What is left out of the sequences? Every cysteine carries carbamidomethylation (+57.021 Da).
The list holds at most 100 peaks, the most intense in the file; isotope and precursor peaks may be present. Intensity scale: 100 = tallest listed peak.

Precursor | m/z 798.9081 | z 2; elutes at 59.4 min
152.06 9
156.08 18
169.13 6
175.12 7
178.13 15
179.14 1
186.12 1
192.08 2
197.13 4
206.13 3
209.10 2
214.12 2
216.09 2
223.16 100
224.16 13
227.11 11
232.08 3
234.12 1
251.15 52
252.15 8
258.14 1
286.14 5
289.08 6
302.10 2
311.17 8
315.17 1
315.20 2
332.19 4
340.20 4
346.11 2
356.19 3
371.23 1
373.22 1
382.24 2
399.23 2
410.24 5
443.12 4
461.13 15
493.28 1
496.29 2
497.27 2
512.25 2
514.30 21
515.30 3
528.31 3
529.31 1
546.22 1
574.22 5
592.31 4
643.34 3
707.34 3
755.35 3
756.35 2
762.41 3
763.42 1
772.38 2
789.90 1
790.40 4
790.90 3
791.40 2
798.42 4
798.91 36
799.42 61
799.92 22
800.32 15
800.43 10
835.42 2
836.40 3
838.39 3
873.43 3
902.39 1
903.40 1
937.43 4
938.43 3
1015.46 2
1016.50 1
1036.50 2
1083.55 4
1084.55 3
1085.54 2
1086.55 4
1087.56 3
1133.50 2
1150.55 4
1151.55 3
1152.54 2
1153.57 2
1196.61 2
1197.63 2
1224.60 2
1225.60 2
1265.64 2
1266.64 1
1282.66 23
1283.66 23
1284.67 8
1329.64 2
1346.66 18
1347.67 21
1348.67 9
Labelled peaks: y3 = 332.19, y5 = 592.31, y6 = 707.34, y7 = 836.40, y8 = 937.43, y9 = 1036.50, y10 = 1150.55, y12 = 1346.66, b2 = 251.15, b10 = 1152.54, b11 = 1265.64, y2-NH3 = 258.14, y3-NH3 = 315.17, y5-CH4SO = 528.31, y6-CH4SO = 643.34, y7-CH4SO = 772.38, y10-NH3 = 1133.50, y12-CH4SO = 1282.66, y12-NH3 = 1329.64, b8-NH3 = 873.43, a2 = 223.16, parent-H2O++ = 789.90, parent-NH3++ = 790.40, internal-PV-CO = 169.13, internal-VN-CO = 186.12, internal-PV = 197.13, internal-VN = 214.12, internal-PVN = 311.17, internal-PVNV = 410.24, a2 isotope = 224.16, b2 isotope = 252.15, parent-NH3++ isotope = 790.90, y8 isotope = 938.43, y10 isotope = 1151.55, b11 isotope = 1266.64, y12-CH4SO isotope = 1283.66, y12-CH4SO 2nd isotope = 1284.67, y12 isotope = 1347.67, y12 2nd isotope = 1348.67
Shortlist: {"HIPVNVTEDM(ox)IGQK": "99%"}
Formula: C68H113N19O23S
Monoisotopic mass: 1595.7977 Da
Matched intensity: 50%
Cleavages seen: 9 of 13
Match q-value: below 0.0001
Source protein: Small ribosomal subunit protein uS19 (rpsS, Q5LW58)
Position in protein: 57-70
Observed mass: 1595.802 Da

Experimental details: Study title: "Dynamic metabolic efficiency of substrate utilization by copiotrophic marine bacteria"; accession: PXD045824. Species in the dataset: Alteromonas macleodii and Ruegeria pomeroyi DSS-3. Sample conditions: strain: DSS-3; material: cells; medium: glucose + acetate. Proteins were proteolysed with trypsin. The data come from Orbitrap Fusion.